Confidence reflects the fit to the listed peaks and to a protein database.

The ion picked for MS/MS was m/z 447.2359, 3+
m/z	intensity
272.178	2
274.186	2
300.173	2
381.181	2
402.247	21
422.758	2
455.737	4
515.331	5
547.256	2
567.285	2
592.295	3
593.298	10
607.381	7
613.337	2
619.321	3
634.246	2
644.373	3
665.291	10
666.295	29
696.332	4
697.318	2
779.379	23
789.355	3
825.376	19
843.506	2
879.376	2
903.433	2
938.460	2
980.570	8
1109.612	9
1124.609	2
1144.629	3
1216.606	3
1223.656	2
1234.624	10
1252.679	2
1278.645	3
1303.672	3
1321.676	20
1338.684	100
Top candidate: SQHK[hydroxyisobutyryl]EELGAVR 90%
Elemental formula: C56H94N18O20; Theoretical neutral mass: 1338.6892 Da; Precursor mass error: -2.5 ppm; Intensity explained: 18%; Cleavages seen: 6 of 10; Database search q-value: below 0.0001; Protein: GRIP1-associated protein 1 (Gripap1, Q8VD04); Protein positions: 410-420; Taxon: Mus musculus
What each peak is:
- 274.186: y(2)
- 402.247: y(4)
- 515.331: y(5)
- 644.373: y(6)
- 1124.609: y(9)
- 567.285: b(4)
- 696.332: b(5)
- 825.376: b(6)
- 938.460: b(7)

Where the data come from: Organism: Mus musculus. Experimental condition: material: kidney. The digest was prepared with trypsin. Recorded on timsTOF Pro. Note that fragments of known charge are reported as if singly charged.